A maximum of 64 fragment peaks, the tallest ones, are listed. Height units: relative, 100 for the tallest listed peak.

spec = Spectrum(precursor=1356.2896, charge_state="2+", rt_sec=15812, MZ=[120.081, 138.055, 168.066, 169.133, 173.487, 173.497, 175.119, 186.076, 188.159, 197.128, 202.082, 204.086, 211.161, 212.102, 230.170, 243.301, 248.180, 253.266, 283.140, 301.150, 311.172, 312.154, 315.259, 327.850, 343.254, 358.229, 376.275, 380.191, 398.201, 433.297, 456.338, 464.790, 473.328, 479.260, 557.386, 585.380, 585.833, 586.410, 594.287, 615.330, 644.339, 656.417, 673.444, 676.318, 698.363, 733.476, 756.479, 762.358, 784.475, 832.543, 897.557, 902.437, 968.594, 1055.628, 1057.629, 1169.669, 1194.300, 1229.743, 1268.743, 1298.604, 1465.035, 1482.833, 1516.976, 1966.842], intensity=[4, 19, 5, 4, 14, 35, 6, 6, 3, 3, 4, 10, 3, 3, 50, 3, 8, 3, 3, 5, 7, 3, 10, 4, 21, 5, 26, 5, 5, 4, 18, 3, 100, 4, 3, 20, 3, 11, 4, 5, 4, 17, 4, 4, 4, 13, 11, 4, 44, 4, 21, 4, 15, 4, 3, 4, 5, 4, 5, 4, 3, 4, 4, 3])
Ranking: {"(+229.16)-LLEAQIASGGVVDPVNSVFLPK(+229.16)": 0.99}
PTMs: a TMT 6/10/11-plex tag on the N-terminus and a TMT 6/10/11-plex tag on K22
Elemental formula: C119[13C]8H209N27[15N]2O35
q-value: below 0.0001
Observed mass: 2710.565 Da
Order taken from the database: V12-D13, P14-S17
Ions assigned:
y1	376.275
y2	473.328
y3	586.410
y4	733.476
y5	832.543
y9	1229.743
b1	343.254
b2	456.338
b3	585.380
b4	656.417
b5	784.475
b6	897.557
b7	968.594
b8	1055.628
b10	1169.669
b11	1268.743
b13	1482.833
a1	315.259
a3	557.386
a5	756.479
int. PV-CO	169.133
int. PV	197.128
int. NS	202.082
int. VNS-H2O	283.140
int. VNS	301.150
int. PVN	311.172
int. VDP	312.154
int. PVNS	398.201
int. PVNSVF	644.339
imm. F	120.081
intact tag	230.170

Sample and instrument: Sample species: Sus scrofa domesticus. Sample conditions: strain: Large White; material: myocardial tissue. Peptides were produced with trypsin as the protease. Run on Orbitrap Fusion, fragmented with HCD.